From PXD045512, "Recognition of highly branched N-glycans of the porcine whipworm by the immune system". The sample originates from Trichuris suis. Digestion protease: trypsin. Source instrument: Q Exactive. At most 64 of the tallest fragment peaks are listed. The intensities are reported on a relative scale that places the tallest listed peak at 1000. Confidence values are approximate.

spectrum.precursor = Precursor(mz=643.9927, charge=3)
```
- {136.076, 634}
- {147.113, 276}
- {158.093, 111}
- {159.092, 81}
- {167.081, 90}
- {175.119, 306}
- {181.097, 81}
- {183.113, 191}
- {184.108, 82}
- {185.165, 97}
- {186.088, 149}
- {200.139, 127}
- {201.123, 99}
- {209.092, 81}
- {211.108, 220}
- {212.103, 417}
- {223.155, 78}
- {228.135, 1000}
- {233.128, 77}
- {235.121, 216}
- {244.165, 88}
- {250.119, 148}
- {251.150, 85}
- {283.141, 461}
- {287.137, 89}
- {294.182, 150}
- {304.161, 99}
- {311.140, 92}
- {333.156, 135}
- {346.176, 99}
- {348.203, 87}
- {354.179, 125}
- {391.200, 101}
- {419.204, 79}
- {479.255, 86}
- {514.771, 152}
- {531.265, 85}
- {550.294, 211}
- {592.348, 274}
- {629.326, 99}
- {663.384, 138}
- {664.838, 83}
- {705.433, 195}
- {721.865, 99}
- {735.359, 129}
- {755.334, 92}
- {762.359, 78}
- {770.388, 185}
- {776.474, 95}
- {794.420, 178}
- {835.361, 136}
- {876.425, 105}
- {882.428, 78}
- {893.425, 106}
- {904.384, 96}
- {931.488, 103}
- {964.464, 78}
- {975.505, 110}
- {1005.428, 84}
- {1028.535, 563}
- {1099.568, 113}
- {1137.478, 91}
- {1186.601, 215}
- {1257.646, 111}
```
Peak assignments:
136.076	Imm-Y
147.113	y1
158.093	NA-CO internal
183.113	y3++
184.108	PN-CO internal
186.088	NA internal
200.139	a2
211.108	b2-NH3
212.103	PN internal
228.135	b2
235.121	PH internal
283.141	PNA internal
294.182	y2
333.156	NAF internal
354.179	PNAA internal
391.200	b3
479.255	y4
514.771	y9++
550.294	y5
629.326	y12++
663.384	y6
664.838	y13++
721.865	y14++
770.388	y15++
794.420	y7
931.488	y8
1028.535	y9
1099.568	y10
1186.601	y11
1257.646	y12
Candidate: INYPNAASAPHMIANAFK
Assignment confidence: 0.99
Modified residues: none
Chemical formula: C87H132N24O24S
Calculated monoisotopic mass: 1928.9567 Da
Mass error: -0.2 ppm
Intensity explained: 65%
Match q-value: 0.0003
Source protein: 60S acidic ribosomal protein P0 (M513_08008, A0A085M1L2)
Organism: Trichuris suis
Order taken from the database: I1-N2